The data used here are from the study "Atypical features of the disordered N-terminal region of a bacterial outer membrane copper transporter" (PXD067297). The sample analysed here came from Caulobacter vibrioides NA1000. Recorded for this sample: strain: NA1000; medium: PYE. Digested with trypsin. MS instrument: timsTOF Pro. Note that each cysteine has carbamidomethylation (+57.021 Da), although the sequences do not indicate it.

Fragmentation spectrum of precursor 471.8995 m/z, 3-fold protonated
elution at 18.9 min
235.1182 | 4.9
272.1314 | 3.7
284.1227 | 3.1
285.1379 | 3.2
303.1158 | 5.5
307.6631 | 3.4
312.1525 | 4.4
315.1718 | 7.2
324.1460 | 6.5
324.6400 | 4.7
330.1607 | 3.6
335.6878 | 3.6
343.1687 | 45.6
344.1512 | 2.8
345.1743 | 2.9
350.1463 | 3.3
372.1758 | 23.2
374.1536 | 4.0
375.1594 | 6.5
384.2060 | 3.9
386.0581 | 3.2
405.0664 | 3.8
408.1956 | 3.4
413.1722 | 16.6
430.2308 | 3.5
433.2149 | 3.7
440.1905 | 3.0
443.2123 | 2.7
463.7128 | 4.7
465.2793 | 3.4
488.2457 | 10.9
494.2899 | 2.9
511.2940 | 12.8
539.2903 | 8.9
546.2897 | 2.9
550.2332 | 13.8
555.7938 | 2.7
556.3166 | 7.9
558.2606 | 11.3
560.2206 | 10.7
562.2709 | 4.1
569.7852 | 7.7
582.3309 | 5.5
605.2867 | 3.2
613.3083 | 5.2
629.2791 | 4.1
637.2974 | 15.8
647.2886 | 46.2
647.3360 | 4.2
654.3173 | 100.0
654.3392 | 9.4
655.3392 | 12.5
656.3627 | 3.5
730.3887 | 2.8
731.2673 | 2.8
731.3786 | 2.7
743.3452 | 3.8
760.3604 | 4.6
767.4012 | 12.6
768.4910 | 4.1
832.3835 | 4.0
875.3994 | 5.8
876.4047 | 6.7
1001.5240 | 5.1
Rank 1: RDAPVDLPHHAGE
Confidence: 99%
Other possibilities: none found
Theoretical neutral mass: 1412.6797 Da | Mass error: -2.1 ppm | Matched intensity: 65% | Cleavages seen: 8 of 12 | From protein: Probable glycine dehydrogenase (decarboxylating) subunit 1 (gcvPA, B8H4V4) | Position in protein: 36-48 | Organism: Caulobacter vibrioides | Order not shown by the fragments: R1-D2, P4-V5, A11-E13
Ion assignments: 654.3173 b6, 647.2886 y6, 343.1687 b3, 372.1758 int. PHH, 413.1722 y4, 637.2974 b6-NH3, 550.2332 y5, 511.2940 a5, 767.4012 b7, 539.2903 b5, 569.7852 b10++, 315.1718 a3, 324.1460 y6++, 875.3994 y8, 1001.5240 b9, 235.1182 int. PH, 760.3604 y7, 312.1525 int. PVD, 629.2791 y6-H2O, 384.2060 b7++, 272.1314 b2, 284.1227 int. DAP, 443.2123 int. PHHA